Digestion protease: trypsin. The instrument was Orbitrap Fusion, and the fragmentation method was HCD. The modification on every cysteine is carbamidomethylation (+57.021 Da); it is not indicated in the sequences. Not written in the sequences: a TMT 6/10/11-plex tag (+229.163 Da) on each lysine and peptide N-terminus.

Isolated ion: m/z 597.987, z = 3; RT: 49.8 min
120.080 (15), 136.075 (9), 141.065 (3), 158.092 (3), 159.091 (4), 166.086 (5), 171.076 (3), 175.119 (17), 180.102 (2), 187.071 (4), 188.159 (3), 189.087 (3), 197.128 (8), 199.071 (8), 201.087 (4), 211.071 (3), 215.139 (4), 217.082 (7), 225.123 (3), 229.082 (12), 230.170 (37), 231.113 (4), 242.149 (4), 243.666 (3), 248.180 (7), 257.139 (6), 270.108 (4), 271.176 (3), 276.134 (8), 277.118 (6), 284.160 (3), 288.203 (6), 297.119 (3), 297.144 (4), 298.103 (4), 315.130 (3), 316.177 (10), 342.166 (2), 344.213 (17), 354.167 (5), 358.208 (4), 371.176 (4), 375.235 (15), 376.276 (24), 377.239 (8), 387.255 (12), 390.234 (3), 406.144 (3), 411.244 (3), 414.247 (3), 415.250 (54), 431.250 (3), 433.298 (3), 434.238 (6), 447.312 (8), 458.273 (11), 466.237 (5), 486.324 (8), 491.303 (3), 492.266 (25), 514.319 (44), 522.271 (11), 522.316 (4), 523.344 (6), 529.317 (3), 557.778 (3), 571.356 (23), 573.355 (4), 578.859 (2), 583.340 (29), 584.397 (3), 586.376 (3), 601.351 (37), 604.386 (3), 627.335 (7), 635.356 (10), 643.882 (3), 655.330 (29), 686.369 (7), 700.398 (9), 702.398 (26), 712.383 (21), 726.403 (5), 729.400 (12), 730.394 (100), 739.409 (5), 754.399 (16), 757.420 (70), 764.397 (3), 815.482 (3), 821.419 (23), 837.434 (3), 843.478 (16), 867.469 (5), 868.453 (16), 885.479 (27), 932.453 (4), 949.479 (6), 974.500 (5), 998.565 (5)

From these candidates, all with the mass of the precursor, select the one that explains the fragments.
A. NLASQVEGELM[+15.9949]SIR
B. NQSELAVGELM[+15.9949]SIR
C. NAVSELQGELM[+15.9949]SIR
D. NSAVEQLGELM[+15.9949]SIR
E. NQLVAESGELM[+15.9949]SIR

Candidate C. A count of matched b and y ions gives 8 for A, 8 for B, 14 for C, 11 for D and 8 for E.

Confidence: 99%
Identified fragments: y1 (175.119), y2 (288.203), y3 (375.235), y4 (522.271), y5 (635.356), y6 (764.397), y7 (821.419), y8 (949.479), b1 (344.213), b2 (415.250), b3 (514.319), b4 (601.351), b5 (730.394), b6 (843.478), y1-NH3 (158.092), y2-NH3 (271.176), y3-NH3 (358.208), y4-CH4SO (458.273), y5-CH4SO (571.356), y6-CH4SO (700.398), y7-CH4SO (757.420), y8-CH4SO (885.479), y8-NH3 (932.453), y8-H2O++ (466.237), y9-CH4SO (998.565), b4-H2O (583.340), b5-H2O (712.383), a2 (387.255), a3 (486.324), a4 (573.355), a5 (702.398), a6 (815.482), GE internal (187.071), SE-CO internal (189.087), SE-H2O internal (199.071), SE internal (217.082), LQ internal (242.149), QGE-H2O internal (297.119), QGE internal (315.130), cleaved tag (230.170)